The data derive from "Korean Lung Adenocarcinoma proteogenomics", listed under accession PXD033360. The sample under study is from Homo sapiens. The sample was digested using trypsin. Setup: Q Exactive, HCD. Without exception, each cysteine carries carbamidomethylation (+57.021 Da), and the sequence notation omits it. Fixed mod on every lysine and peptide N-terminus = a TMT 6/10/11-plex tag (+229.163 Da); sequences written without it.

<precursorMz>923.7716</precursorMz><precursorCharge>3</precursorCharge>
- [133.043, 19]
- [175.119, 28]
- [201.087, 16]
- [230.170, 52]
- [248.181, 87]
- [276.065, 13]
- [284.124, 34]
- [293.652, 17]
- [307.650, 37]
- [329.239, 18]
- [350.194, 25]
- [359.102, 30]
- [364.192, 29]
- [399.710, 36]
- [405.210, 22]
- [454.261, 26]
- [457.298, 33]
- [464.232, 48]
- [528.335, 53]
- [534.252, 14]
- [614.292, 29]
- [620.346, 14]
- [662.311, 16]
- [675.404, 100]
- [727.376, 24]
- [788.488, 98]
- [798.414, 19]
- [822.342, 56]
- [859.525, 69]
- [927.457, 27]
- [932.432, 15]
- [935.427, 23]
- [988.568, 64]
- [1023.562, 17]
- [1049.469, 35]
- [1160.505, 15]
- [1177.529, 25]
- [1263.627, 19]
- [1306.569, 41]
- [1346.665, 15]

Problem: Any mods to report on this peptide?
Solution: No modifications to list.

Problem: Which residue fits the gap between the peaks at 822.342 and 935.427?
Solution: Peak-to-peak difference 113.085; matches leucine or isoleucine (L/I), residue mass 113.084.

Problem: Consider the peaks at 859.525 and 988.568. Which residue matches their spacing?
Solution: The gap is 129.043, which matches glutamate (E), residue mass 129.043.

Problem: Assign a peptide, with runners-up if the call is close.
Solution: VQAFLAECDTVEQNICQETER 0.99

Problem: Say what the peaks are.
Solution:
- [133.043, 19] imm C(cam)
- [175.119, 28] y1
- [201.087, 16] int AE
- [230.170, 52] tag ion
- [248.181, 87] unassigned
- [276.065, 13] int CD
- [284.124, 34] unassigned
- [293.652, 17] unassigned
- [307.650, 37] unassigned
- [329.239, 18] b1
- [350.194, 25] unassigned
- [359.102, 30] unassigned
- [364.192, 29] unassigned
- [399.710, 36] unassigned
- [405.210, 22] y3
- [454.261, 26] unassigned
- [457.298, 33] b2
- [464.232, 48] unassigned
- [528.335, 53] b3
- [534.252, 14] y4
- [614.292, 29] unassigned
- [620.346, 14] unassigned
- [662.311, 16] y5
- [675.404, 100] b4
- [727.376, 24] unassigned
- [788.488, 98] b5
- [798.414, 19] unassigned
- [822.342, 56] y6
- [859.525, 69] b6
- [927.457, 27] unassigned
- [932.432, 15] unassigned
- [935.427, 23] y7
- [988.568, 64] b7
- [1023.562, 17] unassigned
- [1049.469, 35] y8
- [1160.505, 15] y9-NH3
- [1177.529, 25] y9
- [1263.627, 19] b9
- [1306.569, 41] y10
- [1346.665, 15] b10-H2O

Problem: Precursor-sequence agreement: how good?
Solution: The calculated m/z equals 923.7722; accordingly, the error equals -0.7 ppm.

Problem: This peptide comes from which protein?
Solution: BAG family molecular chaperone regulator 1 (BAG1, Q99933), residues 315 to 335.